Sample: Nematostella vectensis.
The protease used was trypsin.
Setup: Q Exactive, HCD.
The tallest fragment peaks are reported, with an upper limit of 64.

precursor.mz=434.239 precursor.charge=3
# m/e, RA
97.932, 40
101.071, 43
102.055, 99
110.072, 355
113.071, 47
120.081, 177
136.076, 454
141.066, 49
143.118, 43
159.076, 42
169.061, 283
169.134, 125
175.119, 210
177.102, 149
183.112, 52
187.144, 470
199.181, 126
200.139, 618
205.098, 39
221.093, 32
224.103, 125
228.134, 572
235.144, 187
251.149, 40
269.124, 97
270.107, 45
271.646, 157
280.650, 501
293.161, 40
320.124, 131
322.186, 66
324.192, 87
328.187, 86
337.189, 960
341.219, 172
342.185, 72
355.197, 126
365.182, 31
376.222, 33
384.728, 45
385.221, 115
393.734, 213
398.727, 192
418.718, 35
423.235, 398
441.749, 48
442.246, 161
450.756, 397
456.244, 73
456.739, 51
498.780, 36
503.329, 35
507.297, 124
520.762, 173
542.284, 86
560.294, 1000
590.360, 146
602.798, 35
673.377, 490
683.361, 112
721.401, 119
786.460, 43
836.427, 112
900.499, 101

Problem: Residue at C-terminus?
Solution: Arginine (R)

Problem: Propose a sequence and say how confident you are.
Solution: EGTINLIHTFR [confident, 99%]

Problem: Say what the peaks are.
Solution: a1 at 102.055 | H immonium at 110.072 | F immonium at 120.081 | a2 at 159.076 | b2-H2O at 169.061 | y1 at 175.119 | internal IN-CO at 200.139 | internal IN at 228.134 | internal IH at 251.149 | b3-H2O at 270.107 | y4-H2O^2+ at 271.646 | y4^2+ at 280.650 | y2 at 322.186 | y5-H2O^2+ at 328.187 | y5^2+ at 337.189 | internal INL at 341.219 | y6-H2O^2+ at 384.728 | y6-NH3^2+ at 385.221 | y6^2+ at 393.734 | y3 at 423.235 | y7-H2O^2+ at 441.749 | y7-NH3^2+ at 442.246 | y7^2+ at 450.756 | y8-NH3^2+ at 498.780 | y8^2+ at 507.297 | y4-H2O at 542.284 | y4 at 560.294 | y5 at 673.377 | y6 at 786.460 | y7 at 900.499

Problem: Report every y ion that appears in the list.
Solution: y1, y2, y3, y4, y5, y6, y7 and y8.